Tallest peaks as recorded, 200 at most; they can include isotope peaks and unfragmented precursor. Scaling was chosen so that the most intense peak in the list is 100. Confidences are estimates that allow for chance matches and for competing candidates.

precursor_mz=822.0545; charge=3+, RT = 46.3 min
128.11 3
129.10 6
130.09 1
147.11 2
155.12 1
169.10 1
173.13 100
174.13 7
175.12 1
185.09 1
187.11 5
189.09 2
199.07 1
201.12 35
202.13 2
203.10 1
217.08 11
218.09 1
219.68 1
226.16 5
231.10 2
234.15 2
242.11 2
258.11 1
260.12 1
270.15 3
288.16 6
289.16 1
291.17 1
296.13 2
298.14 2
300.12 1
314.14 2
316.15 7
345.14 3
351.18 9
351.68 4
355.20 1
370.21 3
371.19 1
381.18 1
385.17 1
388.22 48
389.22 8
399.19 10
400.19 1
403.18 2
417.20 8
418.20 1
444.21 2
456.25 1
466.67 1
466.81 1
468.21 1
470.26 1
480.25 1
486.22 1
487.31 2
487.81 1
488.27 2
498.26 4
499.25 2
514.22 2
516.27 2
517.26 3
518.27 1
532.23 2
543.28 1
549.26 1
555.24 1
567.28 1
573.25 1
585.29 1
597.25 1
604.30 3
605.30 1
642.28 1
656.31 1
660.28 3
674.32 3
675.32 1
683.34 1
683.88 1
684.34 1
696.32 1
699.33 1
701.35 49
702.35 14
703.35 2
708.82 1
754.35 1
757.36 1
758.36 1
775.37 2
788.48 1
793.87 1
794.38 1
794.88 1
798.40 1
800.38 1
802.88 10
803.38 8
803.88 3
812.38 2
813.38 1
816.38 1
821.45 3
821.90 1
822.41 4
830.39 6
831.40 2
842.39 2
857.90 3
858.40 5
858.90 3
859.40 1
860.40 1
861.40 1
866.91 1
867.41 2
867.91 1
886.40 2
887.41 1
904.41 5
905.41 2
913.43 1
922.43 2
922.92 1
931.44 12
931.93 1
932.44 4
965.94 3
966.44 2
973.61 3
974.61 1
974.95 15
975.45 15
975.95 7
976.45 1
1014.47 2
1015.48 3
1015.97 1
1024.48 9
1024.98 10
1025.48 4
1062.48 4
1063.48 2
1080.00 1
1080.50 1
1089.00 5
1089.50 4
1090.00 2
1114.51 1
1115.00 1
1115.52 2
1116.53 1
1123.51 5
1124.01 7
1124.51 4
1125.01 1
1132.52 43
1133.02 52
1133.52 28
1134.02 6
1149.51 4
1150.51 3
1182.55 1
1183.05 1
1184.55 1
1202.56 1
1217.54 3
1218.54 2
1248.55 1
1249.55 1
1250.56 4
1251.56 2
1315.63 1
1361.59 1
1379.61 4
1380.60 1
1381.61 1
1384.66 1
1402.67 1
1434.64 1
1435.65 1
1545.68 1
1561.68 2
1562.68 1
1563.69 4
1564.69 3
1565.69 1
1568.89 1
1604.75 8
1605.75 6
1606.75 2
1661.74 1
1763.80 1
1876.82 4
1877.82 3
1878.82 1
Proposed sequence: TVSEVSEQPKETSMTEPSEPGSK (prob. 99%)
Modifications: none | Monoisotopic mass: 2463.1323 Da | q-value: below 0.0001 | Source protein: G patch domain-containing protein 8 (GPATCH8, Q9UKJ3) | Residues: 457-479 | Species: Homo sapiens
Assigned peaks: 147.11 (y_1), 234.15 (y_2), 291.17 (y_3), 388.22 (y_4), 517.26 (y_5), 604.30 (y_6), 701.35 (y_7), 351.18 (y_7 2+), 830.39 (y_8), 931.44 (y_9), 1062.48 (y_10), 1149.51 (y_11), 1250.56 (y_12), 1379.61 (y_13), 754.35 (y_14 2+), 1604.75 (y_15), 802.88 (y_15 2+), 866.91 (y_16 2+), 974.95 (y_18 2+), 1024.48 (y_19 2+), 1089.00 (y_20 2+), 1132.52 (y_21 2+), 201.12 (b_2), 288.16 (b_3), 417.20 (b_4), 516.27 (b_5), 860.40 (b_8), 543.28 (b_10 2+), 1315.63 (b_12), 1402.67 (b_13), 1763.80 (b_16), 129.10 (y_1-H2O), 130.09 (y_1-NH3), 370.21 (y_4-H2O), 371.19 (y_4-NH3), 683.34 (y_7-H2O), 812.38 (y_8-H2O), 913.43 (y_9-H2O), 1361.59 (y_13-H2O), 793.87 (y_15-H2O 2+), 857.90 (y_16-H2O 2+), 858.40 (y_16-NH3 2+), 1015.48 (y_19-H2O 2+), 1080.00 (y_20-H2O 2+), 1123.51 (y_21-H2O 2+), 270.15 (b_3-H2O), 399.19 (b_4-H2O), 498.26 (b_5-H2O), 585.29 (b_6-H2O), 842.39 (b_8-H2O), 1384.66 (b_13-H2O), 922.43 (b_17-NH3 2+), 965.94 (b_18-NH3 2+), 173.13 (a_2), 488.27 (a_5), 816.38 (p-NH3 3+), 169.10 (internal VS-H2O), 185.09 (internal PS), 187.11 (internal VS), 189.09 (internal TS), 199.07 (internal SE-H2O), 203.10 (internal ET-CO), 217.08 (internal SE), 226.16 (internal PK), 231.10 (internal ET), 242.11 (internal PGS), 258.11 (internal EQ), 296.13 (internal EPS-H2O), 298.14 (internal VSE-H2O), 314.14 (internal EPS), 316.15 (internal VSE), 345.14 (internal SEQ), 355.20 (internal PKE), 403.18 (internal SEVS), 444.21 (internal VSEQ), 456.25 (internal PKET), 468.21 (internal PSEPG), 555.24 (internal PSEPGS), 674.32 (internal PKETSM), 174.13 (a_2 iso1), 202.13 (b_2 iso1), 218.09 (internal SE iso1), 289.16 (b_3 iso1), 351.68 (y_7 2+ iso1), 389.22 (y_4 iso1), 400.19 (b_4-H2O iso1), 418.20 (b_4 iso1), 518.27 (y_5 iso1), 605.30 (y_6 iso1), 675.32 (internal PKETSM iso1), 684.34 (y_7-H2O iso1), 702.35 (y_7 iso1), 703.35 (y_7 iso2), 794.38 (y_15-H2O 2+ iso1), 794.88 (y_15-H2O 2+ iso2), 803.38 (y_15 2+ iso1), 803.88 (y_15 2+ iso2), 813.38 (y_8-H2O iso1), 831.40 (y_8 iso1), 858.90 (y_16-NH3 2+ iso1), 859.40 (y_16-NH3 2+ iso2), 861.40 (b_8 iso1), 867.41 (y_16 2+ iso1), 867.91 (y_16 2+ iso2), 922.92 (b_17-NH3 2+ iso1), 932.44 (y_9 iso1), 966.44 (b_18-NH3 2+ iso1), 975.45 (y_18 2+ iso1), 975.95 (y_18 2+ iso2), 976.45 (y_18 2+ iso3), 1015.97 (y_19-H2O 2+ iso1), 1024.98 (y_19 2+ iso1), 1025.48 (y_19 2+ iso2), 1063.48 (y_10 iso1), 1080.50 (y_20-H2O 2+ iso1), 1089.50 (y_20 2+ iso1), 1090.00 (y_20 2+ iso2), 1124.01 (y_21-H2O 2+ iso1), 1124.51 (y_21-H2O 2+ iso2), 1125.01 (y_21-H2O 2+ iso3), 1133.02 (y_21 2+ iso1), 1133.52 (y_21 2+ iso2), 1134.02 (y_21 2+ iso3), 1150.51 (y_11 iso1), 1251.56 (y_12 iso1), 1380.60 (y_13 iso1), 1381.61 (y_13 iso2), 1605.75 (y_15 iso1), 1606.75 (y_15 iso2)

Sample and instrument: The origin of the sample is Homo sapiens. Protein digestion was performed with trypsin. MS/MS on Q Exactive, fragmentation by HCD.